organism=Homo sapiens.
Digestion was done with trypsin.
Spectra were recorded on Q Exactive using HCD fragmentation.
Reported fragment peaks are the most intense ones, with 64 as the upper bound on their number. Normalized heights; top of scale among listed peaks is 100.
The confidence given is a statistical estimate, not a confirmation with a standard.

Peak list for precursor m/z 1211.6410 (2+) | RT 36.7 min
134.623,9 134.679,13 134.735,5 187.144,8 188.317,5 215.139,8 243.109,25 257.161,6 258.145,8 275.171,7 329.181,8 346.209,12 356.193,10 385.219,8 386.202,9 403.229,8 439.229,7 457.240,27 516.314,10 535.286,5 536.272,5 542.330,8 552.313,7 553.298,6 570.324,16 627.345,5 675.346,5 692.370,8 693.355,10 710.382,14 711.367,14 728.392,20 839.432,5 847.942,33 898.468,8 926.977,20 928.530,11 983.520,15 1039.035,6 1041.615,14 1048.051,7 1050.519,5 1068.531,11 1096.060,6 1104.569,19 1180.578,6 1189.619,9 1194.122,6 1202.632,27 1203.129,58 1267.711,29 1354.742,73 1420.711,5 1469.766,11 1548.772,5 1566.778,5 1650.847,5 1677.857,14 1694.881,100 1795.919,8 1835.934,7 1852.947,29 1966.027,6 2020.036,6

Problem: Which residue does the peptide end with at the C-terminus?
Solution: Lysine, i.e. K.

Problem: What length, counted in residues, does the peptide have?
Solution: A total of 21 residues.

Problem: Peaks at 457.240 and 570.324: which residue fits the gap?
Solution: That is a gap of 113.084, so it matches leucine or isoleucine (L/I) (residue mass 113.084).

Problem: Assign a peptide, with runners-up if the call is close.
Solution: TLNQLGTPQDSPELRQQLQQK (confidence 99%)

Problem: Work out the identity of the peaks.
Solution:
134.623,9[?] 134.679,13[?] 134.735,5[?] 187.144,8[a_2] 188.317,5[?] 215.139,8[b_2] 243.109,25[int(NQ)] 257.161,6[y_2-H2O] 258.145,8[y_2-NH3] 275.171,7[y_2] 329.181,8[b_3] 346.209,12[?] 356.193,10[int(LNQ)] 385.219,8[y_3-H2O] 386.202,9[y_3-NH3] 403.229,8[y_3] 439.229,7[b_4-H2O] 457.240,27[b_4] 516.314,10[y_4] 535.286,5[?] 536.272,5[?] 542.330,8[a_5] 552.313,7[b_5-H2O] 553.298,6[b_5-NH3] 570.324,16[b_5] 627.345,5[b_6] 675.346,5[?] 692.370,8[?] 693.355,10[?] 710.382,14[b_7-H2O] 711.367,14[b_7-NH3] 728.392,20[b_7] 839.432,5[y_14-NH3++] 847.942,33[y_14++] 898.468,8[y_15++] 926.977,20[y_16++] 928.530,11[y_7] 983.520,15[y_17++] 1039.035,6[y_18-NH3++] 1041.615,14[y_8] 1048.051,7[?] 1050.519,5[b_10-H2O] 1068.531,11[b_10] 1096.060,6[y_19-NH3++] 1104.569,19[y_19++] 1180.578,6[?] 1189.619,9[?] 1194.122,6[?] 1202.632,27[precursor-H2O++] 1203.129,58[precursor-NH3++] 1267.711,29[y_10] 1354.742,73[y_11] 1420.711,5[?] 1469.766,11[y_12] 1548.772,5[?] 1566.778,5[?] 1650.847,5[b_15] 1677.857,14[y_14-NH3] 1694.881,100[y_14] 1795.919,8[y_15] 1835.934,7[y_16-NH3] 1852.947,29[y_16] 1966.027,6[y_17] 2020.036,6[b_18]

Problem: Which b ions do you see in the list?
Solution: b2, b3, b4, b5, b6, b7, b10, b15 and b18.

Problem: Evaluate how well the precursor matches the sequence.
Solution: The theoretical m/z is 1211.6379, which gives an error of +2.6 ppm.

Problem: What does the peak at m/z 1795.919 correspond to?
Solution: m/z 1795.919, ion y_15, the last 15 residues (TPQDSPELRQQLQQK), charge 1+.

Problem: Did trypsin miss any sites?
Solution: 1, namely after R15.